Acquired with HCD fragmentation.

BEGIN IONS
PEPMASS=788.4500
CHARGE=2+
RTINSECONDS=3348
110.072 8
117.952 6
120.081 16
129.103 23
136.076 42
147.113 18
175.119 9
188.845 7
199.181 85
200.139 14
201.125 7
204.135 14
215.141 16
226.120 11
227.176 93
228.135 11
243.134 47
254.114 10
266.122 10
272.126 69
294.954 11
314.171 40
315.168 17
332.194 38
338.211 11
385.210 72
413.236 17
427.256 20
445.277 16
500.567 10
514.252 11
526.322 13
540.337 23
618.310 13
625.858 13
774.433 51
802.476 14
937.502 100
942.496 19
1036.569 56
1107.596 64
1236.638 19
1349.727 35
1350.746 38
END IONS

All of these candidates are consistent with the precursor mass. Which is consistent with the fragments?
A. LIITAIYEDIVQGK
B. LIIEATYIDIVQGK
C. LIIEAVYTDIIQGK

Choice C, LIIEAVYTDIIQGK. b and y ions that find a matching peak: 6 for A, 9 for B and 13 for C.

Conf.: confident, 99%
Peak labels: y(1) = 147.113 | y(2) = 204.135 | y(3) = 332.194 | y(4) = 445.277 | y(7) = 774.433 | y(8) = 937.502 | y(9) = 1036.569 | y(10) = 1107.596 | y(11) = 1236.638 | y(12) = 1349.727 | b(2) = 227.176 | b(5) = 540.337 | b(7) = 802.476 | y(1)-H2O = 129.103 | y(3)-NH3 = 315.168 | a(2) = 199.181 | int. IE-CO = 215.141 | int. IE = 243.134 | int. IEA = 314.171 | int. IIEA = 427.256 | Y immonium = 136.076